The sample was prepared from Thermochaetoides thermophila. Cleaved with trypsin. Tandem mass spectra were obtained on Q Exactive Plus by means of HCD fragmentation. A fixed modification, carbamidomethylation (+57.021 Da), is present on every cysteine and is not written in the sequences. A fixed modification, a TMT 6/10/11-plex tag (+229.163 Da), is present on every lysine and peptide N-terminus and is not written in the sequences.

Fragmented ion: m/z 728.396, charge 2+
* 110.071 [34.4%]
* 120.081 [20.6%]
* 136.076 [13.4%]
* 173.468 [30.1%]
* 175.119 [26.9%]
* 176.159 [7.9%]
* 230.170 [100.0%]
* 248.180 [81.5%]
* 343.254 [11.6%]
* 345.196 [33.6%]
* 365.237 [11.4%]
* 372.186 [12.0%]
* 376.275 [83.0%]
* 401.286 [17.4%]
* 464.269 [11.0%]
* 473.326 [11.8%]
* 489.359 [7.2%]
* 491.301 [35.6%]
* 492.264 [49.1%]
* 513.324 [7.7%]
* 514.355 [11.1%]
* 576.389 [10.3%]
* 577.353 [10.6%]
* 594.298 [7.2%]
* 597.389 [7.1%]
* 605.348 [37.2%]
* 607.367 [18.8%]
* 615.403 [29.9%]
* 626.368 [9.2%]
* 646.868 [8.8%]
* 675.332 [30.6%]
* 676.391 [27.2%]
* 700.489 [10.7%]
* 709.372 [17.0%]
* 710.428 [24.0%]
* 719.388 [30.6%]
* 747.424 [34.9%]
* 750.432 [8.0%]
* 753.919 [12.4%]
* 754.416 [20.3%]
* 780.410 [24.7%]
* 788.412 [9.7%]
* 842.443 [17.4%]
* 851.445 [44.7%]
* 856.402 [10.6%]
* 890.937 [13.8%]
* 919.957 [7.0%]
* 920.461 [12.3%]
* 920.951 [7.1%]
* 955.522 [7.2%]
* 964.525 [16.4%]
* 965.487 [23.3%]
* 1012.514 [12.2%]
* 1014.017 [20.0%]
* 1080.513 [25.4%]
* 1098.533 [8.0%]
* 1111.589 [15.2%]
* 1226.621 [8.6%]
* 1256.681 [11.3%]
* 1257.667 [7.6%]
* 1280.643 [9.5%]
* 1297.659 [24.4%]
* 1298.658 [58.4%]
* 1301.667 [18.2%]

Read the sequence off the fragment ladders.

The precursor is at m/z 728.396, its charge is 2+, and its neutral mass is 1454.777 Da.

y ions read from the C-terminal end; the starting point is water plus a proton (19.018):
y1 376.275: +357.257 = K(+229.16)
y2 491.301: +115.026 = D
y? 709.372: +218.071 = a gap that could be A + M(+15.99), or M + S
y? 780.410: +71.038 = A
y? 851.445: +71.035 = A
y? 964.525: +113.080 = L/I
y? 1111.589: +147.064 = F
From: last y ion; to: whole peptide (MH+); difference: 344.20 = D with the terminal +229.16

b ions, from the N-terminus, starting at a proton (1.007):
b1 345.196: +344.189 = D with the terminal +229.16
b2 492.264: +147.068 = F
b3 605.348: +113.084 = L/I
b4 676.391: +71.043 = A
b5 747.424: +71.033 = A
b? 965.487: +218.063 = a gap that could be A + M(+15.99), or M + S
b? 1080.513: +115.026 = D
MH+ minus water minus the last b ion: 357.26 = K(+229.16)

Putting the steps together: DFLAA[218.063]DK. This is not a full sequence. L = Leu or Ile.

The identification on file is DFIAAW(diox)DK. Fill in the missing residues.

W(diox) accounts for the 218.063 gap (calc. 218.069).
Peptide mass: 1454.781 Da (calculated).

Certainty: 0.90
Explained peaks: 376.28 (y1) | 491.30 (y2) | 709.37 (y3) | 780.41 (y4) | 851.45 (y5) | 964.53 (y6) | 1111.59 (y7) | 345.20 (b1) | 492.26 (b2) | 605.35 (b3) | 676.39 (b4) | 747.42 (b5) | 965.49 (b6) | 1080.51 (b7) | 464.27 (a2) | 577.35 (a3) | 719.39 (p-H2O 2+) | 120.08 (imm(F)) | 230.17 (cleaved tag)